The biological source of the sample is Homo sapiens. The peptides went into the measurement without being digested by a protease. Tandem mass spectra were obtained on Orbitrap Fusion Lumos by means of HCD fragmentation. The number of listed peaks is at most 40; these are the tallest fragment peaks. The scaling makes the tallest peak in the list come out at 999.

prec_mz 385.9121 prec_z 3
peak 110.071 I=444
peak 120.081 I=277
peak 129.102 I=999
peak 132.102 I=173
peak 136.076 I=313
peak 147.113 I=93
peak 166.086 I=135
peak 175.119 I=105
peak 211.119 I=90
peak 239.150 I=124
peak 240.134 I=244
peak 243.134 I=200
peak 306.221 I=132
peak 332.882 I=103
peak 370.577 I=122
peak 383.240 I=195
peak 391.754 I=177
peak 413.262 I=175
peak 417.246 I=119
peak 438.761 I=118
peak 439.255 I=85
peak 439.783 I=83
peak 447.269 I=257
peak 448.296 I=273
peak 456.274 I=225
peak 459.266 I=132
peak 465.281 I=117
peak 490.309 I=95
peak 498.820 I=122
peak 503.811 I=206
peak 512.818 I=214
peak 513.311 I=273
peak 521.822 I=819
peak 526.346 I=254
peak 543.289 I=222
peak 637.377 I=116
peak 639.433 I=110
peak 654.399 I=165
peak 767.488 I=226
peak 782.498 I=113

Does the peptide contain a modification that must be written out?
No reportable modification.

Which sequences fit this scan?
IQRKIQKEL [99%]

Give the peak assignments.
132.102 is y_1, 243.134 is y_2-H2O, 413.262 is internal QRK, 439.783 is b_7-NH3++, 448.296 is b_7++, 503.811 is b_8-H2O++, 512.818 is b_8++, 513.311 is y_8-NH3++, 521.822 is y_8++, 526.346 is b_4, 639.433 is b_5, 767.488 is b_6

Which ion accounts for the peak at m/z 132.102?
That's y_1 at m/z 132.102, in other words the last residue (L), charge 1+.

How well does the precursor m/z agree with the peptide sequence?
The deviation from the calculated m/z of 385.9118 is +0.8 ppm.

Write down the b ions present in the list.
b4, b5, b6, b7 and b8.

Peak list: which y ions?
y1 and y8.